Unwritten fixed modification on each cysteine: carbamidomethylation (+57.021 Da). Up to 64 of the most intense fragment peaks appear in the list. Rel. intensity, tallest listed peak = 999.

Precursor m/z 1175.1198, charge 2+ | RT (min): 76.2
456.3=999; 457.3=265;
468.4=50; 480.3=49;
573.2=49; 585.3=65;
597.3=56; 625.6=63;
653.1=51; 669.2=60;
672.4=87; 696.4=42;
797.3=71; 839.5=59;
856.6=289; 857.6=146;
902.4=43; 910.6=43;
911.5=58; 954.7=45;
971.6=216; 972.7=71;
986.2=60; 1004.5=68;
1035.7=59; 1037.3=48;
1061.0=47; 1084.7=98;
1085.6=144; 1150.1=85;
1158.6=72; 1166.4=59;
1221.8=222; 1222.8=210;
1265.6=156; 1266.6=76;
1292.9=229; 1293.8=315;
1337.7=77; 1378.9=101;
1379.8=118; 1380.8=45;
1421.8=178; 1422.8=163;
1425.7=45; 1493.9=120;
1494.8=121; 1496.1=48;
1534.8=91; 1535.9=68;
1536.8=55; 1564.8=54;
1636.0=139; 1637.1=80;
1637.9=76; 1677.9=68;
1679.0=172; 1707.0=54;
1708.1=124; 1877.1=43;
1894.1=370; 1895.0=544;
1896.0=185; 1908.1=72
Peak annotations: y4 (456.3) | y6 +TD (672.4) | y8 +AI (856.6) | y9 +D (971.6) | y10 +I (1084.7) | y11 +H (1221.8) | y12 +A (1292.9) | y13 +E (1421.8) | y14 +L (1534.8) | y15 +T (1636.0) | y16 +A (1707.0) | b12 (1265.6) | b13 +I (1378.9) | b14 +D (1493.9) | b15 +A (1564.8) | b16 +I (1677.9) | b18 +TD (1894.1) | b6-H2O (625.6) | b7-H2O (696.4) | b8-H2O (797.3) | precursor-H2O^2 (1166.4) | y4 iso1 (457.3) | y8 iso1 (857.6) | y9 iso1 (972.7) | y11 iso1 (1222.8) | b12 iso1 (1266.6) | y13 iso1 (1422.8) | b14 iso1 (1494.8) | y14 iso1 (1535.9) | y15 iso1 (1637.1)
First choice: LDDVSLATLEAHIDAITDPLAR
Confidence in the match: 0.99
Mods: none
Elemental formula: C102H169N27O36
Bond coverage: 12 of 21
Neutral mass: 2348.225 Da
Residues whose order the peaks leave open: L1-L6, T17-D18, P19-R22

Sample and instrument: The sample originates from Cutibacterium granulosum DSM 20700. Protein digestion was performed with trypsin. Acquired on Orbitrap Fusion Lumos with CID. Fragment m/z values are accurate only to about 0.5.